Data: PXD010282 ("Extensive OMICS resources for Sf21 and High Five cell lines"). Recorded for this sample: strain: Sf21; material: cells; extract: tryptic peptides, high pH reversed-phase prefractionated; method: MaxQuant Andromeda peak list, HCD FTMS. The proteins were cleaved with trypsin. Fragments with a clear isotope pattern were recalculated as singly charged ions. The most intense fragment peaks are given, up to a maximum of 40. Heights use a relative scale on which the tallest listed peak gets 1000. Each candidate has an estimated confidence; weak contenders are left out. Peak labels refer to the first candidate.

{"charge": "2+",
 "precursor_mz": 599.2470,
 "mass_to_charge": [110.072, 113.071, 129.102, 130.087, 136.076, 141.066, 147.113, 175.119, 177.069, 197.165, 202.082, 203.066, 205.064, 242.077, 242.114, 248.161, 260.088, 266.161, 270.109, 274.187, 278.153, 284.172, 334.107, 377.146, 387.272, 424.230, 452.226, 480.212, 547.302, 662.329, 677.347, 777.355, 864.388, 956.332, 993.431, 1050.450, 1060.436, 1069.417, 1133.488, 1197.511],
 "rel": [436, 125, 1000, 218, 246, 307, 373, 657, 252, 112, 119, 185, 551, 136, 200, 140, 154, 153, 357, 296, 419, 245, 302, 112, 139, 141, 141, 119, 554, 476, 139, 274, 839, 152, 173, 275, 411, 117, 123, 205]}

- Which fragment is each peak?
  y1 (175.12); y2 (274.19); y3 (387.27); y4 (547.30); y5 (662.33); y6 (777.36); y7 (864.39); y8 (993.43); y9 (1050.45); b2 (205.06); b3 (334.11); b2-CH4SO (141.07); b3-CH4SO (270.11); a2 (177.07); int. SD (203.07)

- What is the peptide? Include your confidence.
    M[+15.9949]GESDDC[+57.0215]IVR - 99%

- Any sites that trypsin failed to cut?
  Zero missed sites.

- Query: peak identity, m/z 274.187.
  Assignment for m/z 274.187: y2, i.e. the last 2 residues (VR), charge 1+.

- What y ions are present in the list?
  y1, y2, y3, y4, y5, y6, y7, y8 and y9.